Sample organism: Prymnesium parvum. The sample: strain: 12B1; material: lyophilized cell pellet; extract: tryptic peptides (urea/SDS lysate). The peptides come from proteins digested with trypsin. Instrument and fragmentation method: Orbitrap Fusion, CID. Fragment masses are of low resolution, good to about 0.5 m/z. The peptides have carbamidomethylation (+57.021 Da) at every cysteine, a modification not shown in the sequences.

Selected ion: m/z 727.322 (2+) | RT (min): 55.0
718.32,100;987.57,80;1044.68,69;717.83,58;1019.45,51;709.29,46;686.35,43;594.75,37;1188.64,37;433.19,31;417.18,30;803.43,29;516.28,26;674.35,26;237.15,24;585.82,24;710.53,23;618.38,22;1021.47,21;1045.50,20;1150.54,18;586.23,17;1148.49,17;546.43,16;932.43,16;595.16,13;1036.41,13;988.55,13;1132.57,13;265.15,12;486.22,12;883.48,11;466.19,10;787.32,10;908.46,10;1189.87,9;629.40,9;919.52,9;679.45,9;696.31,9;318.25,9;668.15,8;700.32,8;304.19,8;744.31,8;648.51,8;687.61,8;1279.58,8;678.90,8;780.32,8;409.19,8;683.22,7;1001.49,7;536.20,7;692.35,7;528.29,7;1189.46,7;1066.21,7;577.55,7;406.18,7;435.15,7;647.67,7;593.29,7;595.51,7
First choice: GTFESEEQLEER, confident, 99%
Mods: none
Intensity explained: 35%
Protein match: RRM domain-containing protein (AB1Y20_004295, A0AB34IZU7)
Residues: 177-188
Taxon: Prymnesium parvum
Fragment assignments: y2 at 304.19, b4-H2O at 417.18, y3 at 433.19, b4 at 435.15, y4-H2O at 528.29, y4 at 546.43, y10^2 at 648.51, y5 at 674.35, p-H2O^2 at 718.32, b7 at 780.32, y6 at 803.43, b8 at 908.46, y7 at 932.43, y8-H2O at 1001.49, y8 at 1019.45, b9 at 1021.47, b10-H2O at 1132.57, y9 at 1148.49, b10 at 1150.54, b11 at 1279.58